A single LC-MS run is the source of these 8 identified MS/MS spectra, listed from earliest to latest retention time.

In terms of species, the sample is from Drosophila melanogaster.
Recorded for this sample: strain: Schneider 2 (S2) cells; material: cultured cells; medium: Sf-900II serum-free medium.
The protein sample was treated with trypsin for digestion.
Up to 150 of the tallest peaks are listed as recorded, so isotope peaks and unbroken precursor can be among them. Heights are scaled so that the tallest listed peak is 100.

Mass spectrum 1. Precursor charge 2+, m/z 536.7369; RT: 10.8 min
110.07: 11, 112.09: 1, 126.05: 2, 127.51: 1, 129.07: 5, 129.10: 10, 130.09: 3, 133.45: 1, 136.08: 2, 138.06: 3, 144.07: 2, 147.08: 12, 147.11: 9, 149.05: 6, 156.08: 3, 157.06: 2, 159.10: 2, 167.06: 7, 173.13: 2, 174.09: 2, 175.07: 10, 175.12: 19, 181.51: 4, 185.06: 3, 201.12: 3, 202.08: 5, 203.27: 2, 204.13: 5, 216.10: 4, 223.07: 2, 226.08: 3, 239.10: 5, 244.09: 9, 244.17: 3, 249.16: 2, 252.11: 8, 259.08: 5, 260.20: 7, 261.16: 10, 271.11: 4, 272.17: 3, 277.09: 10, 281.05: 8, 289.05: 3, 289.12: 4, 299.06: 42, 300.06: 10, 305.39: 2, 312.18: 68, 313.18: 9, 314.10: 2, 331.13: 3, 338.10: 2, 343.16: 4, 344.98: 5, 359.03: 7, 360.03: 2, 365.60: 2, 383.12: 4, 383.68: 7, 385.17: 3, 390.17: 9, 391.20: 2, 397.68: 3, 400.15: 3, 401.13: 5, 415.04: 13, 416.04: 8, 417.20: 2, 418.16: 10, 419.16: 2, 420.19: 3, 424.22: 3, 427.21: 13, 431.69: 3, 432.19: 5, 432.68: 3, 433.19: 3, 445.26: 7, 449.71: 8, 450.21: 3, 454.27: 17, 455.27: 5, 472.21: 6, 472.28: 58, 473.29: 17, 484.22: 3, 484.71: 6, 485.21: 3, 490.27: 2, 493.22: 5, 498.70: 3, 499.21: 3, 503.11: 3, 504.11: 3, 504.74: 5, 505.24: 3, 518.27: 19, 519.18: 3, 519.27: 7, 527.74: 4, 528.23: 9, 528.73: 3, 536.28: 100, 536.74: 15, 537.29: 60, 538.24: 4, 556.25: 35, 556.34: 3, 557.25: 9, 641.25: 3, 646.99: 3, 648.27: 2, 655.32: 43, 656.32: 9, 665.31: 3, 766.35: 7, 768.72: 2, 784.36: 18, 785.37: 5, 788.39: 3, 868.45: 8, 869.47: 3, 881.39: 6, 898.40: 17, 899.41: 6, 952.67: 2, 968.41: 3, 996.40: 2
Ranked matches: {"SSNEVEDHR": 0.99}
Intensity explained: 39%
Taxon: Drosophila melanogaster
Fragment assignments:
y1 +R	175.12
y2 +H	312.18
y3 +D	427.21
y4 +E	556.25
y5 +V	655.32
y6 +E	784.36
y7 +N	898.40
y7 2+	449.71
y8 2+ +S	493.22
b2 +SS	175.07
b3 +N	289.12
b4 +E	418.16
y4-H2O	538.24
y6-H2O	766.35
y6-H2O 2+	383.68
y7-NH3	881.39
y8-NH3	968.41
y8-H2O 2+	484.22
y8-NH3 2+	484.71
b2-H2O	157.06
b3-H2O	271.11
b4-H2O	400.15
b4-NH3	401.13
a2	147.08
precursor-NH3 2+	528.23
int SN-CO	174.09
int SN	202.08
int NE-CO	216.10
int NE-H2O	226.08
int NE	244.09
int SNE	331.13
int NEV	343.16
int NEVE	472.21
H immonium	110.07
R-NH3 immonium	112.09
y2 isotope	313.18
b4 isotope	419.16
y7 2+ isotope	450.21
precursor-NH3 2+ isotope	528.73
y4 isotope	557.25
y5 isotope	656.32
y6 isotope	785.37
y7 isotope	899.41

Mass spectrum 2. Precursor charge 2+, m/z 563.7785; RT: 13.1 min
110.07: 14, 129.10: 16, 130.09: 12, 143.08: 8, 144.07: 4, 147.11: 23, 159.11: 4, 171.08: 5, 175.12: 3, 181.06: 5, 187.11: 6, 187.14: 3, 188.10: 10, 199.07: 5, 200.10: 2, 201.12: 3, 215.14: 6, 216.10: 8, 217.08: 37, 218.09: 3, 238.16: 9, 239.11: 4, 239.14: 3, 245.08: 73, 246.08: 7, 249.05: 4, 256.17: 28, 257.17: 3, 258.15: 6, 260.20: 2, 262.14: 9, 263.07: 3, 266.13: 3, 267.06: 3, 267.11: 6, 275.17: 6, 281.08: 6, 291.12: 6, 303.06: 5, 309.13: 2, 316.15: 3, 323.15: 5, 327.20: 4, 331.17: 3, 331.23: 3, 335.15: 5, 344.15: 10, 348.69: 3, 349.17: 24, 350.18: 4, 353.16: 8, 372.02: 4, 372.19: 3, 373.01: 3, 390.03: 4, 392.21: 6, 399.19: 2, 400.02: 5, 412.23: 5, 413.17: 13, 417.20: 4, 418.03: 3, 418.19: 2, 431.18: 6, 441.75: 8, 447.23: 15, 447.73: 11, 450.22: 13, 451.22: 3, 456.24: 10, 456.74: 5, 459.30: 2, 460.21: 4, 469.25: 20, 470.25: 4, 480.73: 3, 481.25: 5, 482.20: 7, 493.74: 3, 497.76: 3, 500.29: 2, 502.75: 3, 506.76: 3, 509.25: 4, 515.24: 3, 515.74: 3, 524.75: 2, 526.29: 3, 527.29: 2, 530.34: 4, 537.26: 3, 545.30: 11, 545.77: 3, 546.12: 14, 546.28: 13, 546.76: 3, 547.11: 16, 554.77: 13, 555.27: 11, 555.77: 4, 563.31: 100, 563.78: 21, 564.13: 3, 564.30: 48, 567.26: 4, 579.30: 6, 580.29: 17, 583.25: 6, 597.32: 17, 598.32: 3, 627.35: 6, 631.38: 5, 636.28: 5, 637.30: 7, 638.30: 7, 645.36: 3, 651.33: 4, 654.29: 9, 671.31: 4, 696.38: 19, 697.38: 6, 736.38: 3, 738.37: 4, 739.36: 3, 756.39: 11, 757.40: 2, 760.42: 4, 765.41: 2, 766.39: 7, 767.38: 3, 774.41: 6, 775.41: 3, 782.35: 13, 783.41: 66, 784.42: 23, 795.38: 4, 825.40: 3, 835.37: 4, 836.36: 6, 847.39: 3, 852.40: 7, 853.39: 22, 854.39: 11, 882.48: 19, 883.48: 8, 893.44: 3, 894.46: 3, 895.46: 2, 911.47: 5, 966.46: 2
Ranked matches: {"DEVSVQGHQK": 0.99}
Intensity explained: 41%
Taxon: Drosophila melanogaster
Fragment assignments:
y1 +K	147.11
y2 +Q	275.17
y3 +H	412.23
y4 +G	469.25
y5 +Q	597.32
y6 +V	696.38
y6 2+	348.69
y7 +S	783.41
y7 2+	392.21
y8 +V	882.48
y8 2+	441.75
b2 +DE	245.08
b3 +V	344.15
b4 +S	431.18
y1-H2O	129.10
y1-NH3	130.09
y2-NH3	258.15
y5-NH3	580.29
y7-H2O	765.41
y7-NH3	766.39
y9-NH3 2+	497.76
b4-H2O	413.17
a2	217.08
a3	316.15
precursor-H2O 2+	554.77
precursor 2+	563.78
int VS-CO	159.11
int VS	187.11
int HQ	266.13
int QGH	323.15
int SVQG	372.19
H immonium	110.07
a2 isotope	218.09
b2 isotope	246.08
precursor-H2O 2+ isotope	555.27
y5 isotope	598.32
y6 isotope	697.38
y7-NH3 isotope	767.38
y7 isotope	784.42
y8 isotope	883.48

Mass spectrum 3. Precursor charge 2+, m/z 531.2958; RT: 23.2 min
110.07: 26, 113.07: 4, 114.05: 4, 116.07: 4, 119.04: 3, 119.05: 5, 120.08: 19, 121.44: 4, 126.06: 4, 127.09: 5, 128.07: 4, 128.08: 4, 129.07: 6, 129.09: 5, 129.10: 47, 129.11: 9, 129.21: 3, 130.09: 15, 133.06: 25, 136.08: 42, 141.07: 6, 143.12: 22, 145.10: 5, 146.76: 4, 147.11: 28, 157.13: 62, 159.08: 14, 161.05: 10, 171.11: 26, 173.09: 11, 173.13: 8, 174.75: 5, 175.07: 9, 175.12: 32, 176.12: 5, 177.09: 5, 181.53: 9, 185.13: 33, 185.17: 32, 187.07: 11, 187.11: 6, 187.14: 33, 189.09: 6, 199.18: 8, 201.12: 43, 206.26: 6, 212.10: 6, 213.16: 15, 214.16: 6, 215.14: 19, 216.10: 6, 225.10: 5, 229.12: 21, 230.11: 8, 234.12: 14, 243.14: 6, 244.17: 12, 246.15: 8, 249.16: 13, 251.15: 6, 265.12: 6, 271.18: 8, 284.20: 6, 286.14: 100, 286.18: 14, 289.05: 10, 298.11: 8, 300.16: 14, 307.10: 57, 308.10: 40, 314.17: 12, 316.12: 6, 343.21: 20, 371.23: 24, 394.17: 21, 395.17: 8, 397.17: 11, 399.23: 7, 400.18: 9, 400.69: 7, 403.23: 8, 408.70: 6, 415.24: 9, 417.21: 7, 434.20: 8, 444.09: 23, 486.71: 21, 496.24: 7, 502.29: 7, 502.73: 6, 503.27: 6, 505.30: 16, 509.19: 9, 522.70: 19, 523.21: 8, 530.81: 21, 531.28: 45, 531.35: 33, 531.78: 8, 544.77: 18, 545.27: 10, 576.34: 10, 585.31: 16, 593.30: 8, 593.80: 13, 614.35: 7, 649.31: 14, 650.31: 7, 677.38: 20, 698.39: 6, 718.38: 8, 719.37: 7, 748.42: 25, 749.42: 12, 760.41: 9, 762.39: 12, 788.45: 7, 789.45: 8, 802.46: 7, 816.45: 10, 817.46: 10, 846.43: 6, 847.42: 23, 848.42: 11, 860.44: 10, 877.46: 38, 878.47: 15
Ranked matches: {"ALEATATGSLK": 0.99}
Intensity explained: 20%
Fragment assignments:
y1 +K	147.11
y5	505.30
y6 +A	576.34
y7 +T	677.38
y8 +A	748.42
y9 +E	877.46
b2 +AL	185.13
b3 +E	314.17
y1-H2O	129.10
y1-NH3	130.09
y9-NH3	860.44
a2	157.13
a3	286.18
y8 isotope	749.42
y9 isotope	878.47

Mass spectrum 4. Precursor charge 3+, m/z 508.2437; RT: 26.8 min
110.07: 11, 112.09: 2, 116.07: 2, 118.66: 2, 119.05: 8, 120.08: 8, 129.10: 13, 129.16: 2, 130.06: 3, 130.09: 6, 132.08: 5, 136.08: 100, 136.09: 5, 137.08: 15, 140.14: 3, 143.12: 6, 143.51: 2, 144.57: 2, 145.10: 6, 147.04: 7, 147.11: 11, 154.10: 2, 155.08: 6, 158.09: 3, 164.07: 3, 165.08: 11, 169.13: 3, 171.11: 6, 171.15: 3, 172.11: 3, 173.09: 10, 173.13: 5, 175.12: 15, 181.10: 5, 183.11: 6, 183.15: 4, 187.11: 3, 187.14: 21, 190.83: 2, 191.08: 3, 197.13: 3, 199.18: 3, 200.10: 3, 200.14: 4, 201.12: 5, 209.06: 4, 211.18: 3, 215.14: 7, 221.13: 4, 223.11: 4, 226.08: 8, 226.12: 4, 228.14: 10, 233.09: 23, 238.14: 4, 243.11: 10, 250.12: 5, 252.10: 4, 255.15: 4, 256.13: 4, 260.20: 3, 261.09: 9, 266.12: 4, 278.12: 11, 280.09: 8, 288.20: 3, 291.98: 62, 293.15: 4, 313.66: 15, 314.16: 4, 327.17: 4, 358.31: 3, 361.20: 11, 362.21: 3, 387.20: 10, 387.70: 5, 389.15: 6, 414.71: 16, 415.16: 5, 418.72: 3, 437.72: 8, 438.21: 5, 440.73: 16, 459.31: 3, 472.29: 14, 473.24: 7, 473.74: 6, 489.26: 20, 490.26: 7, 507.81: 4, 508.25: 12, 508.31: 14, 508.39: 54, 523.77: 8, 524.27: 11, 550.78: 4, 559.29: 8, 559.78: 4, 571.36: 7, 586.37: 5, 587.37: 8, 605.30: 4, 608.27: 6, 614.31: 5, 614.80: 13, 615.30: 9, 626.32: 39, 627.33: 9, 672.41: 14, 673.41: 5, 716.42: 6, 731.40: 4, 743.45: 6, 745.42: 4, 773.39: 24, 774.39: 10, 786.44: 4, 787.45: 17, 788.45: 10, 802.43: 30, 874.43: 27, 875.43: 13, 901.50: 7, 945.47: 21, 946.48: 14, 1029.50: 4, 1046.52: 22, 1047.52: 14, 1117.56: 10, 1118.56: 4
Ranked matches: {"YNQATATFHQWR": 0.99}
Intensity explained: 48%
Taxon: Drosophila melanogaster
Fragment assignments:
y1 +R	175.12
y2 +W	361.20
y3 +Q	489.26
y4 +H	626.32
y4 2+	313.66
y5 +F	773.39
y5 2+	387.20
y6 +T	874.43
y6 2+	437.72
y7 +A	945.47
y7 2+	473.24
y8 +T	1046.52
y8 2+	523.77
y9 +A	1117.56
y9 2+	559.29
b2 +YN	278.12
y1-NH3	158.09
y8-NH3	1029.50
y10-H2O 2+	614.31
y10-NH3 2+	614.80
b2-NH3	261.09
b3-NH3	389.15
a2	250.12
int AT-CO	145.10
int AT-H2O	155.08
int QA-CO	172.11
int AT	173.09
int QA	200.10
int NQ	243.11
H immonium	110.07
R-NH3 immonium	112.09
F immonium	120.08
Y immonium	136.08
Y immonium isotope	137.08
y5 2+ isotope	387.70
y7 2+ isotope	473.74
y3 isotope	490.26
y8 2+ isotope	524.27
y9 2+ isotope	559.78
y10-NH3 2+ isotope	615.30
y4 isotope	627.33
y5 isotope	774.39
y6 isotope	875.43
y7 isotope	946.48
y8 isotope	1047.52
y9 isotope	1118.56

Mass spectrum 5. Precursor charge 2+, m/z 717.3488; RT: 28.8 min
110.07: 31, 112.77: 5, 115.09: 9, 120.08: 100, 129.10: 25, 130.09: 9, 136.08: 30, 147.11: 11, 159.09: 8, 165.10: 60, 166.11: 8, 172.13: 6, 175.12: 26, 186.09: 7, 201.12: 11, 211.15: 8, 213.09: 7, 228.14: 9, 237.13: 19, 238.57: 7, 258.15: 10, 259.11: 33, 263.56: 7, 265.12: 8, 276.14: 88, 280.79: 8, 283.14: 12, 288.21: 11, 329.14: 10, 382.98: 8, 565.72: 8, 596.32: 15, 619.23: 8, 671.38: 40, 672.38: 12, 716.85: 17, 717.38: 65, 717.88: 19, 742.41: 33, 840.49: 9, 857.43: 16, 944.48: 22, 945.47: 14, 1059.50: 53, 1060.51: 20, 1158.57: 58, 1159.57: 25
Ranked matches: {"FQVDSDAPNALEK": 0.99}
Intensity explained: 57%
Taxon: Drosophila melanogaster
Fragment assignments:
y1 +K	147.11
y6	671.38
y7 +A	742.41
y8 +D	857.43
y9 +S	944.48
y10 +D	1059.50
y11 +V	1158.57
b2 +FQ	276.14
y1-H2O	129.10
y1-NH3	130.09
y2-H2O	258.15
b2-NH3	259.11
int NA	186.09
int QV	228.14
int APN	283.14
F immonium	120.08
y6 isotope	672.38
y10 isotope	1060.51
y11 isotope	1159.57

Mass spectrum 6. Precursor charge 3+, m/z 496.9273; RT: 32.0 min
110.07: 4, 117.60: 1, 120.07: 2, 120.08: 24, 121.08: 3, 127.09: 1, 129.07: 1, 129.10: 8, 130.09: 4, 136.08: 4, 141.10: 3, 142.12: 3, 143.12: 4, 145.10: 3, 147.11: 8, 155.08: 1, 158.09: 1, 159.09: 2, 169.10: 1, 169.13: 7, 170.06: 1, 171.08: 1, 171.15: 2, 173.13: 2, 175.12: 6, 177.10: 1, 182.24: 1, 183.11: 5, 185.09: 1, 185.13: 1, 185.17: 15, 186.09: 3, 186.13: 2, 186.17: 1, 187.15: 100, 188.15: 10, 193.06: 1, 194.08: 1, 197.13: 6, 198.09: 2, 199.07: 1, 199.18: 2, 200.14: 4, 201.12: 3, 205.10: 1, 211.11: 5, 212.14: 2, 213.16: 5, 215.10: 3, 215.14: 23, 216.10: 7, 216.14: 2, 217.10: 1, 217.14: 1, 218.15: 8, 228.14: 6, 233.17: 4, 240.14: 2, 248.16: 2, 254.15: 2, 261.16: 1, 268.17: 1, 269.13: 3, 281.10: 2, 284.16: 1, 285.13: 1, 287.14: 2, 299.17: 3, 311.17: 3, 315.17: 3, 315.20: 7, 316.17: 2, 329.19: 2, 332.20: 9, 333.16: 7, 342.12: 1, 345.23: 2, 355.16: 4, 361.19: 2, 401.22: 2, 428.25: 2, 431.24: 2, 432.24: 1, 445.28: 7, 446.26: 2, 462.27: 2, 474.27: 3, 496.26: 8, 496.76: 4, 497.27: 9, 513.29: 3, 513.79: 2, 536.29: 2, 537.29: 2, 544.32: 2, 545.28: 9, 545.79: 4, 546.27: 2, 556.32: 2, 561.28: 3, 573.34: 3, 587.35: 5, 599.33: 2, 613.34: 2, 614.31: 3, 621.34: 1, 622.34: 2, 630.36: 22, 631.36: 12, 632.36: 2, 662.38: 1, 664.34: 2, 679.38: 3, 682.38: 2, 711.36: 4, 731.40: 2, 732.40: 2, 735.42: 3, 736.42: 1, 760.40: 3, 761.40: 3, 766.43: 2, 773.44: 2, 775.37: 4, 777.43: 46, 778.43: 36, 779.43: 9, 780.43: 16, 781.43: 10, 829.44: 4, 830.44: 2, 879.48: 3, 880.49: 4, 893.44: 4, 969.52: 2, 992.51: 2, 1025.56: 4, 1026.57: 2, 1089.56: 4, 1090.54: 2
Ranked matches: {"LNTAPVFM[Oxidation]HFPAK": 0.99}
Intensity explained: 19%
Taxon: Drosophila melanogaster
Fragment assignments:
y1 +K	147.11
y2 +A	218.15
y3 +P	315.20
y4 +F	462.27
y5 +H	599.33
y7 +FM[Oxidation]	893.44
y8 +V	992.51
y9 +P	1089.56
y9 2+	545.28
b2 +LN	228.14
b3 +T	329.19
y1-H2O	129.10
y1-NH3	130.09
y2-NH3	201.12
y6-CH4SO	682.38
y7-CH4SO	829.44
y9-CH4SO	1025.56
y9-CH4SO 2+	513.29
b2-NH3	211.11
b3-H2O	311.17
a2	200.14
H immonium	110.07
F immonium	120.08
F immonium isotope	121.08
y9-CH4SO 2+ isotope	513.79
y9 2+ isotope	545.79
y7-CH4SO isotope	830.44
y9-CH4SO isotope	1026.57

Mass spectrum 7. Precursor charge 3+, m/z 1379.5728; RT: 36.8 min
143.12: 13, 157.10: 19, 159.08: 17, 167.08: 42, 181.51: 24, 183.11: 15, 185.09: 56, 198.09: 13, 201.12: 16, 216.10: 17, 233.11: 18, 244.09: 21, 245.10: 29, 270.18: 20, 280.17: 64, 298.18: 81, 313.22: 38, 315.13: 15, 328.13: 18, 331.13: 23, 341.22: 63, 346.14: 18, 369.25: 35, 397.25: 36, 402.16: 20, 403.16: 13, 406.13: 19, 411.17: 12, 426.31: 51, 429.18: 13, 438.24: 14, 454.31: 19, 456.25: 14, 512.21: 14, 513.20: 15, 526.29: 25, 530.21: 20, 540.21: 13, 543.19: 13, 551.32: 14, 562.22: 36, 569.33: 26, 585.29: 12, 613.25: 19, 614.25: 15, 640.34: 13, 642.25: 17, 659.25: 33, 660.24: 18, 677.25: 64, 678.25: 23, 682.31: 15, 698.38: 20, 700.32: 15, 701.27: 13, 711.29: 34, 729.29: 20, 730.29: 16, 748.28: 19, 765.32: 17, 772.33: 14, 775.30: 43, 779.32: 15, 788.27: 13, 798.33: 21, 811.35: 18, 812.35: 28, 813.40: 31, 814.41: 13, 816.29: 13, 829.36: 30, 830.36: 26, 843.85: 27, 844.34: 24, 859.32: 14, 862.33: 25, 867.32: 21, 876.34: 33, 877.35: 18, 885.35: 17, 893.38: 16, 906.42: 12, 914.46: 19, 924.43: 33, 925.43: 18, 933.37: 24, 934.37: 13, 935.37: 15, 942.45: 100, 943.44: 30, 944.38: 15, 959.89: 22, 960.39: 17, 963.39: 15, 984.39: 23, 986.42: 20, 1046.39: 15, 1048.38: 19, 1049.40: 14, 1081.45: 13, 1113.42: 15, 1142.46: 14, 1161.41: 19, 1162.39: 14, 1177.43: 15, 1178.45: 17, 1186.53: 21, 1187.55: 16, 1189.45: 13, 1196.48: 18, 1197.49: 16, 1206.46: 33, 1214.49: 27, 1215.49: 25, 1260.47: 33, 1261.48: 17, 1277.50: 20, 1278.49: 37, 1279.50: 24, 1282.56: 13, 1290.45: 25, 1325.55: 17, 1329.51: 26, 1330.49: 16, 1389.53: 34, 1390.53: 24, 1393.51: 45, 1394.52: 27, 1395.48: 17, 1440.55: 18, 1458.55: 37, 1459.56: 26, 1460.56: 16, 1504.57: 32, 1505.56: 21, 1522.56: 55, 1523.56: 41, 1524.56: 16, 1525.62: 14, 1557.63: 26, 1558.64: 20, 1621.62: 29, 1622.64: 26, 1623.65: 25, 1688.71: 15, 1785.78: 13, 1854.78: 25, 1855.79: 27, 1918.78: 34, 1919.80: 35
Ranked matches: {"LGLGIDEDEPM[Oxidation]TTDDAQSAGDAPSLVEDTEDASHM[Oxidation]EEVD": 0.90}
Intensity explained: 55%
Taxon: Drosophila melanogaster
Fragment assignments:
y2 +VD	233.11
y6	775.30
y7 +S	862.33
y8 +A	933.37
y9 +D	1048.38
y10 +E	1177.43
y11 +T	1278.49
y12 +D	1393.51
y13 +E	1522.56
y14 +V	1621.62
y17 +PSL	1918.78
y17 2+	959.89
y20 2+ +GDA	1081.45
b4	341.22
b5 +I	454.31
b6 +D	569.33
b7 +E	698.38
b8 +D	813.40
b9 +E	942.45
b11 +PM[Oxidation]	1186.53
y6-CH4SO	711.29
y7-CH4SO	798.33
y9-CH4SO	984.39
y11-CH4SO	1214.49
y11-H2O	1260.47
y12-CH4SO	1329.51
y13-CH4SO	1458.55
y14-CH4SO	1557.63
y18-H2O 2+	986.42
b6-H2O	551.32
b9-H2O	924.43
a2	143.12
a4	313.22
a5	426.31
int SAG-H2O	198.09
int SAG	216.10
int AGD	244.09
int PSL-H2O	280.17
int PSL	298.18
int DAQ	315.13
int PM[Oxidation]T-H2O	328.13
int SAGD	331.13
int PM[Oxidation]T	346.14
int PSLV	397.25
int DAQS	402.16
int M[Oxidation]EE	406.13
int PSLVE	526.29
int HM[Oxidation]EE	543.19
int PM[Oxidation]TTD	562.22
int PM[Oxidation]TTDD	677.25
int PM[Oxidation]TTDD isotope	678.25
b9-H2O isotope	925.43
y8 isotope	934.37
y8 2nd isotope	935.37
b9 isotope	943.44
y17 2+ isotope	960.39
y11-CH4SO isotope	1215.49
y11-H2O isotope	1261.48
y12 isotope	1394.52
y13-CH4SO isotope	1459.56
y13-CH4SO 2nd isotope	1460.56
y13 isotope	1523.56
y13 2nd isotope	1524.56
y14-CH4SO isotope	1558.64
y14 isotope	1622.64
y14 2nd isotope	1623.65
y17 isotope	1919.80

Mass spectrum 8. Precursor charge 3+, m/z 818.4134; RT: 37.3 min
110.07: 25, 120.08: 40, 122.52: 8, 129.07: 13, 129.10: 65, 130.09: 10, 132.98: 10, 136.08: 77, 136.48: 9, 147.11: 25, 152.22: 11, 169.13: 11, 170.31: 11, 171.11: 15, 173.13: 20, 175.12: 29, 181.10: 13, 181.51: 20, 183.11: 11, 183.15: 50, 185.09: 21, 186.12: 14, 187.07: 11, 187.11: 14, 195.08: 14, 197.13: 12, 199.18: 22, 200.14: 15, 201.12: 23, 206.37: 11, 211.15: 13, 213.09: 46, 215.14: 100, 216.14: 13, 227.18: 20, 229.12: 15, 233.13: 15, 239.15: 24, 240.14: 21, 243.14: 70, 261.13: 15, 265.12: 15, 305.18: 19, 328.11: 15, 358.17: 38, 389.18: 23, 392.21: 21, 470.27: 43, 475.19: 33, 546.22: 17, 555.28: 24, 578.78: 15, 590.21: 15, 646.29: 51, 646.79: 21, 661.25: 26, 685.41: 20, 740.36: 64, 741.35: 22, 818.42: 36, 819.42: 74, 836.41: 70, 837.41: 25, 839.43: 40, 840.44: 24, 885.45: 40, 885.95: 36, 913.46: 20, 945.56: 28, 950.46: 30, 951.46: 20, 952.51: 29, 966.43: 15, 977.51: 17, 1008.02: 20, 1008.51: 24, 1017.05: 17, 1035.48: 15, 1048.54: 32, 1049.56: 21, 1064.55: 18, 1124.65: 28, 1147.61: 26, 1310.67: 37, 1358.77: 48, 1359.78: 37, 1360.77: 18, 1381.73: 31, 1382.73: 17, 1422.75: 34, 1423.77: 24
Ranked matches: {"LEDPDFDAKPM[Oxidation]ILLVGQYSTGK": 0.90}
Intensity explained: 38%
Taxon: Drosophila melanogaster
Fragment assignments:
y1 +K	147.11
y3 +TG	305.18
y4 +S	392.21
y5 +Y	555.28
y7 +GQ	740.36
y8 +V	839.43
y9 +L	952.51
y19 2+	1048.54
b2 +LE	243.14
b3 +D	358.17
y1-H2O	129.10
y1-NH3	130.09
y2-H2O	186.12
y2-NH3	187.11
y13-CH4SO	1358.77
a2	215.14
precursor 3+	818.42
int DPD	328.11
int DPDF	475.19
int PDFDA	546.22
F immonium	120.08
Y immonium	136.08
y8 isotope	840.44
y13-CH4SO isotope	1359.78
y13-CH4SO 2nd isotope	1360.77